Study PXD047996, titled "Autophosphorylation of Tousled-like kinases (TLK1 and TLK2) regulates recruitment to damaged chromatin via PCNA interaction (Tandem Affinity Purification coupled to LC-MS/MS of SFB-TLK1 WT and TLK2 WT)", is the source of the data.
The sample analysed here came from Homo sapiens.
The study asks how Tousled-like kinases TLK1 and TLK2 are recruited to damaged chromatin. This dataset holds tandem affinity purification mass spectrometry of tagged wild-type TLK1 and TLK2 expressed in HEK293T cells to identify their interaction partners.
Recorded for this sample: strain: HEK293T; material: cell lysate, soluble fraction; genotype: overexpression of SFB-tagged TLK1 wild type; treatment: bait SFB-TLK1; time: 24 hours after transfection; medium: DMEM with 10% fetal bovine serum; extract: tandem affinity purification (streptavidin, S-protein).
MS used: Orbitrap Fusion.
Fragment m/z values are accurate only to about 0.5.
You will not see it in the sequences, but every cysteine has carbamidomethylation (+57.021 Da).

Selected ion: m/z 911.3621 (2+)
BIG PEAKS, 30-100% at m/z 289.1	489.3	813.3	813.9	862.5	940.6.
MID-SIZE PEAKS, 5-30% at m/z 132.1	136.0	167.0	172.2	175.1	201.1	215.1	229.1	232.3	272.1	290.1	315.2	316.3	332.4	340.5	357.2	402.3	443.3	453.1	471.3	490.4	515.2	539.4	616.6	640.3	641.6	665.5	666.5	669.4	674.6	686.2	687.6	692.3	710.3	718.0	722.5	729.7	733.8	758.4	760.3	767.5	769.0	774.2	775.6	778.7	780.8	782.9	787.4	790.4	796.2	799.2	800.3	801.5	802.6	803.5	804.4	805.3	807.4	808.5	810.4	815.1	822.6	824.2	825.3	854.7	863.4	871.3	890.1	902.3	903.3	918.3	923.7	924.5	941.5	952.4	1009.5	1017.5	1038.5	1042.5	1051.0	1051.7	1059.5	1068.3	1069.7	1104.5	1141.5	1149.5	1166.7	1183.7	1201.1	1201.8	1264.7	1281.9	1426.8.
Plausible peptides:
1. AENQNES(ph)S(ph)QGKSIGGR: 99%
Calculated mass: 1820.7092 Da
Precursor error: +0.3 ppm
Share of listed intensity explained: 33%
Protein: Serine/threonine-protein kinase tousled-like 1 (TLK1, Q9UKI8)
Organism: Homo sapiens
Neutral mass: 1820.710 Da
Annotated peaks: 175.1 y1+, 201.1 b2+, 215.1 y2-NH3+, 232.3 y2+, 272.1 y3-NH3+, 289.1 y3+, 315.2 b3+, 402.3 y4+, 443.3 b4+, 471.3 y5-H2O+, 489.3 y5+, 490.4 y5+ isotope, 669.4 b6-NH3+, 674.6 y7+, 686.2 b6+, 775.6 b15-H3PO4++, 802.6 y8+, 803.5 y8+ isotope, 825.3 a7+, 862.5 p-H3PO4++, 902.3 p-H2O++, 1038.5 y10-H3PO4+